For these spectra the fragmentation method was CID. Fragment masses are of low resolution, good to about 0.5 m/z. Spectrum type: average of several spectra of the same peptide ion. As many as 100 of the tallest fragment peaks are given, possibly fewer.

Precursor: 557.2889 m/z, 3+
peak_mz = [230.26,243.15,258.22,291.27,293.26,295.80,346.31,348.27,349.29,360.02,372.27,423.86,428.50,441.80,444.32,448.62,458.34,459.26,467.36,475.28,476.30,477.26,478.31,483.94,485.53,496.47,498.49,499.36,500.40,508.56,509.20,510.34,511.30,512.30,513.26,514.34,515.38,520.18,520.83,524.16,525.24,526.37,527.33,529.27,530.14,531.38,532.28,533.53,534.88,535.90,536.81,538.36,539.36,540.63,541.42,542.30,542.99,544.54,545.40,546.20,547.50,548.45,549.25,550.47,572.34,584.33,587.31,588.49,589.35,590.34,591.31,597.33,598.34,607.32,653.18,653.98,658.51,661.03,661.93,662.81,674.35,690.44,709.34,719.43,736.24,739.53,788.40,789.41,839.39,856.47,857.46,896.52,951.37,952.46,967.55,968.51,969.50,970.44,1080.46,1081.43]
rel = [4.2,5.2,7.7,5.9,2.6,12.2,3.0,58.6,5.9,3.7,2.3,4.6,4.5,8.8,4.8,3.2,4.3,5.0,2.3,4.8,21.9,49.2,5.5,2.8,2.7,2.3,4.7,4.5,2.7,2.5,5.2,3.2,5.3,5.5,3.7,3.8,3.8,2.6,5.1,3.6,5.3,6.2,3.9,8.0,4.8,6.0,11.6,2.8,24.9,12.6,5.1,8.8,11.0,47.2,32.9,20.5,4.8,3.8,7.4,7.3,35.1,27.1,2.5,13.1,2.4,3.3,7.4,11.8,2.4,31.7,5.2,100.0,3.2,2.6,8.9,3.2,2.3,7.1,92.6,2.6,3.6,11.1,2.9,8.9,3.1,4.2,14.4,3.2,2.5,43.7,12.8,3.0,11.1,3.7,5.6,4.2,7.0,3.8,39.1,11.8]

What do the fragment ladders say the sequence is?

The precursor, m/z 557.2889 with charge state 3+, has neutral mass 1668.845 Da.

y-ion ladder, read starting at the C-terminus, from H2O plus a proton (19.018):
y1 291.27: +272.25 = K(+144.10)
y2 348.27: +57.00 = G
y3 477.26: +128.99 = E
y4 590.34: +113.08 = L/I
y5 719.43: +129.09 = E
Last y ion to whole peptide (MH+): 950.42 = a gap (residues unknown)

b ladder from the N-terminus, baseline proton = 1.007:
b? 458.34: +457.33 = a gap (residues unknown)
b? 587.31: +128.97 = E
b? 674.35: +87.04 = S
b? 788.40: +114.05 = N
b? 951.37: +162.97 = Y
b? 1080.46: +129.09 = E

What the steps support is <457.33>ESNYELEGK[iTRAQ4plex]; they leave the rest open. Read L as L or I.

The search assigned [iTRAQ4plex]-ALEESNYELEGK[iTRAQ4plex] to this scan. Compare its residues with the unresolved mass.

- [iTRAQ4plex]-ALE: calculated 457.266, observed 457.33
Total: 1668.845 Da calculated, 1668.845 Da from the precursor.

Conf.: firm
Assigned peaks: 597.33 is b9^2, 661.93 is b10^2, 348.27 is y2, 477.26 is y3, 540.63 is b8^2, 1080.46 is b8, 590.34 is y4, 476.30 is b7^2, 788.40 is b6, 295.80 is y4^2, 1081.43 is b8 isotope, 588.49 is b9-H2O^2, 951.37 is b7, 690.44 is b11^2, 719.43 is y5, 441.80 is y6^2, 587.31 is b4, 291.27 is y1, 478.31 is y3 isotope, 591.31 is y4 isotope, 459.26 is y3-H2O, 458.34 is b3, 952.46 is b7 isotope, 674.35 is b5, 789.41 is b6 isotope, 572.34 is y4-H2O